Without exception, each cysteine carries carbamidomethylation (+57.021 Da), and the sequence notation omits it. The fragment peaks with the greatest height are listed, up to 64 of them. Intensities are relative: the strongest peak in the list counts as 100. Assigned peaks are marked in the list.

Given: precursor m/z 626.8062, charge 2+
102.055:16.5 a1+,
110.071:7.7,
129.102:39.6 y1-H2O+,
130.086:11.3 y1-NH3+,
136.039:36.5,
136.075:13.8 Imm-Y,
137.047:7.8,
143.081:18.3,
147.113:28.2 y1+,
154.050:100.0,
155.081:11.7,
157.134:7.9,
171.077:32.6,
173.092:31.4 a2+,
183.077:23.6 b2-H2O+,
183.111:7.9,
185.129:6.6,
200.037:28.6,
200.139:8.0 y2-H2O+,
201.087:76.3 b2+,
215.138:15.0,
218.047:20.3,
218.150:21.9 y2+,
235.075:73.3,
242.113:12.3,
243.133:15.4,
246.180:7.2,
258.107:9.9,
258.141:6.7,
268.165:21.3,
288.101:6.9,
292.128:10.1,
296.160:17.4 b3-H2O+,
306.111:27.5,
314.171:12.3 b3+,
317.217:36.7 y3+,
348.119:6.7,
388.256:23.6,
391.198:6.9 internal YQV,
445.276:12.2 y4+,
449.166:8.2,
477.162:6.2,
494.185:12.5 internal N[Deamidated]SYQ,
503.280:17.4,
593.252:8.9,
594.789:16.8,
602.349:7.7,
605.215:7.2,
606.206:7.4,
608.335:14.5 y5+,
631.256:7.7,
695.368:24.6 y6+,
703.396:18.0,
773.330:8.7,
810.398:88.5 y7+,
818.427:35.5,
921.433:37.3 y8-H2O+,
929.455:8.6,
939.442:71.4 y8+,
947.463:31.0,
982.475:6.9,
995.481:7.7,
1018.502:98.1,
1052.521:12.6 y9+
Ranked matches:
- EAIEN[Deamidated]SYQVAK (high)
Modified residues: deamidation on N5 | Molecular formula: C54H85N13O21 | Theoretical neutral mass: 1251.5983 Da | Error: -0.4 ppm | Share of listed intensity explained: 43% | Bond coverage: 9 of 10 | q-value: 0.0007 | Species: Mus musculus | Neutral mass: 1251.598 Da

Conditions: This one is from Mus musculus. Sample conditions: genotype: wild type; material: heart; extract: integral membrane fraction (carbonate-extracted); time: adult. The protease here was trypsin.